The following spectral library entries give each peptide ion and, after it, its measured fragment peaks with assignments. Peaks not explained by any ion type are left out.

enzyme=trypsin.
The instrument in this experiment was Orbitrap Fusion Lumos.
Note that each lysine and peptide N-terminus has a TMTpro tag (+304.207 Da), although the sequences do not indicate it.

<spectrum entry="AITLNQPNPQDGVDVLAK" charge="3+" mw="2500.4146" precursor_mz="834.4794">
<mz>305.213 341.146 376.253 451.319 489.335 522.357 572.374 590.385 612.262 635.440 673.386 703.467 734.510 817.510 849.541 945.569 1005.627 1156.662 1345.769</mz>
<height>237 336 226 666 323 618 123 385 319 516 260 263 245 438 409 999 159 423 160</height>
<assignment>"tag ion" "internal-PQD" "b1" "y1" "b2" "y2" "b3-H2O" "b3" "internal-PQDGVD" "y3" "y10++" "b4" "y4" "b5" "y5" "b6" "y7" "b8" "y10"</assignment>
</spectrum>
How sure: very high

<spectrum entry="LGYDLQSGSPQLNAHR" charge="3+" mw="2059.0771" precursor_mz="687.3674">
<mz>226.118 305.215 312.178 336.119 418.230 418.298 475.318 497.257 610.340 638.384 738.400 753.410 818.424 835.450 866.495 979.507 1066.537</mz>
<height>99 91 67 69 277 208 219 119 78 146 102 999 80 476 244 179 265</height>
<assignment>"internal-PQ" "tag ion" "y2" "internal-GYD" "y7++" "b1" "b2" "y4" "y5" "b3" "y6" "b4" "y7-NH3" "y7" "b5" "y9" "y10"</assignment>
</spectrum>
How sure: very high